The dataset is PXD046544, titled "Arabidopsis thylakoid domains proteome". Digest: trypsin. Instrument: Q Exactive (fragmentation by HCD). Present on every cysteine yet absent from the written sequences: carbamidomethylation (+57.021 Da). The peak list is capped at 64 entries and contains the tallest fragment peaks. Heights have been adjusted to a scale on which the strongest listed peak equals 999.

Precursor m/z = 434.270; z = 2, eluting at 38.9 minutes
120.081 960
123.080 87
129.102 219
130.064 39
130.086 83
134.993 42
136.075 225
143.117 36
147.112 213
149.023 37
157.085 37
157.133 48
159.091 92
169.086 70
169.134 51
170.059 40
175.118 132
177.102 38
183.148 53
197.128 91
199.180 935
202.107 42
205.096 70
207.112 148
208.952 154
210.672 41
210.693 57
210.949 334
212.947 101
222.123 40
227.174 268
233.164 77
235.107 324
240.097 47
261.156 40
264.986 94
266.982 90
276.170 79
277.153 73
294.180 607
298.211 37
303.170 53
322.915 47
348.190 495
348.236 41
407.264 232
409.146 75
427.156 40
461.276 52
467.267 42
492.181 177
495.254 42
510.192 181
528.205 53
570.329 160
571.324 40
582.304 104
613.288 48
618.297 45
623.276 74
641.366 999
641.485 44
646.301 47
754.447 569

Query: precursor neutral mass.
From (m/z − 1.00728) × 2 we get 866.525 Da.

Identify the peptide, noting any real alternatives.
ILAYLFK
Certainty: high, 99%

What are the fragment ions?
120.081	imm. F
129.102	y(1)-H2O
130.086	y(1)-NH3
136.075	imm. Y
147.112	y(1)
199.180	a(2)
207.112	internal AY-CO
227.174	b(2)
235.107	internal AY
276.170	y(2)-H2O
277.153	y(2)-NH3
294.180	y(2)
298.211	b(3)
348.190	internal LAY
407.264	y(3)
461.276	b(4)
570.329	y(4)
641.366	y(5)
754.447	y(6)